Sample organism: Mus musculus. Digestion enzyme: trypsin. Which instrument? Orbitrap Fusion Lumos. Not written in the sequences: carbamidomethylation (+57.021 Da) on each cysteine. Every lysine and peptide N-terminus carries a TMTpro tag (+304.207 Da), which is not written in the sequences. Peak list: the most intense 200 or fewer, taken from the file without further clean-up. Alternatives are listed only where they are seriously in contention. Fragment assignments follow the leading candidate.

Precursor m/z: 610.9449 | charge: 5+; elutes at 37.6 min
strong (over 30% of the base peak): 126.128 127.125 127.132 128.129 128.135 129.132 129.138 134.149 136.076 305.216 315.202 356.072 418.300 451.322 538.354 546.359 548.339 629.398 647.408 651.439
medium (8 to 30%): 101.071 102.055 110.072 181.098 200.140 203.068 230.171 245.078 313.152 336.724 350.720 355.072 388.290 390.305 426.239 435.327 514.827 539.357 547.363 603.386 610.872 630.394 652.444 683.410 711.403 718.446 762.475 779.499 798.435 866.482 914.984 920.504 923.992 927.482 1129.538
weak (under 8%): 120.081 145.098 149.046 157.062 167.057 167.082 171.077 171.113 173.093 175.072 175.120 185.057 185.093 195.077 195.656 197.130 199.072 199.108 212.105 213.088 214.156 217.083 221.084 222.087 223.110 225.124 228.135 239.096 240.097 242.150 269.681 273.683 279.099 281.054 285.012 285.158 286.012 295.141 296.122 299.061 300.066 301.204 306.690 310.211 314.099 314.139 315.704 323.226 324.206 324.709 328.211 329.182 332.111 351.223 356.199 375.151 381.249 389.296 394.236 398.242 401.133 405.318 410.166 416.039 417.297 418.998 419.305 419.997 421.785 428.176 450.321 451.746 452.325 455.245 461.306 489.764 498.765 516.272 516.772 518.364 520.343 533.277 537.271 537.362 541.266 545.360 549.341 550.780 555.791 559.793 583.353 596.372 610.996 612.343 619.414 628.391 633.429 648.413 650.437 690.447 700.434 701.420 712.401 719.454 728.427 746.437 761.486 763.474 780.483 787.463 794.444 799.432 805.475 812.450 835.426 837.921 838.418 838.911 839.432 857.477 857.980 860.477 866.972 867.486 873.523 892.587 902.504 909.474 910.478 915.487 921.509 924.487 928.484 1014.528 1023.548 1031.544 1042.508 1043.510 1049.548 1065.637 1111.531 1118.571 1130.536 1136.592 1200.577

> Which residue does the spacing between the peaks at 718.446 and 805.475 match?
The interval measures 87.029 and matches serine (S), residue mass 87.032.

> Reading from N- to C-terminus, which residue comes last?
Lysine, symbol K.

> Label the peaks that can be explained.
imm Q 101.071
imm E 102.055
tag reporter 126.128
tag reporter 127.125
tag reporter 127.132
tag reporter 128.129
tag reporter 128.135
tag reporter 129.132
tag reporter 129.138
tag reporter 134.149
imm Y 136.076
TA-CO internal 145.098
PT-CO internal 171.113
TA internal 173.093
SD-CO internal 175.072
PT-H2O internal 181.098
SD-H2O internal 185.057
DP-CO internal 185.093
ES-H2O internal 199.072
PT internal 199.108
NI-CO internal 200.140
SD internal 203.068
DP internal 213.088
IQ-CO internal 214.156
ES internal 217.083
NI internal 228.135
IQ internal 242.150
DE internal 245.078
y2²⁺ 269.681
PTN-H2O internal 295.141
tag ion 305.216
PTN internal 313.152
SDE-H2O internal 314.099
DPT internal 314.139
TNI internal 329.182
SDE internal 332.111
TASD internal 375.151
y4-H2O²⁺ 381.249
a1 390.305
b1 418.300
b1 isotope 419.305
PTNI internal 426.239
DPTN internal 428.176
y1 451.322
y1 isotope 452.325
a2 518.364
y2-H2O 520.343
y2 538.354
y2 isotope 539.357
b2 546.359
b2 isotope 547.363
KD internal 548.339
KD internal isotope 549.341
YK internal 596.372
a3 619.414
b3-H2O 629.398
y3-H2O 633.429
b3 647.408
b3 isotope 648.413
y3 651.439
y3 isotope 652.444
SYK internal 683.410
a4 690.447
b4-H2O 700.434
b4-NH3 701.420
YKD internal 711.403
YKD internal isotope 712.401
b4 718.446
b4 isotope 719.454
KDPT internal 746.437
y4-H2O 761.486
y4-NH3 762.475
y4-NH3 isotope 763.474
y4 779.499
b5-H2O 787.463
SYKD internal 798.435
SYKD internal isotope 799.432
b5 805.475
ESYK internal 812.450
b10-H2O²⁺ 857.477
b10-H2O²⁺ isotope 857.980
b10²⁺ 866.482
y5 892.587
b11-H2O²⁺ 914.984
b11-H2O²⁺ isotope 915.487
b6 920.504
b6 isotope 921.509
b11²⁺ 923.992
b11²⁺ isotope 924.487
b13-NH3²⁺ 1014.528
b7-H2O 1031.544
b7 1049.548
b8-H2O 1118.571

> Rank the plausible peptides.
LQTASDESYKDPTNIQLSK
Confidence in the match: 0.99
Alternatives: none

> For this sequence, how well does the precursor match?
The theoretical m/z is 610.9423, which gives an error of +4.2 ppm.

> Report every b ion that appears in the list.
b1, b2, b3, b4, b5, b6, b7, b10 and b11.

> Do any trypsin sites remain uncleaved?
1, on the C-terminal side of K10.

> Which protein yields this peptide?
Spectrin alpha chain, non-erythrocytic 1 (Sptan1, A3KGU9), residues 1571 to 1589.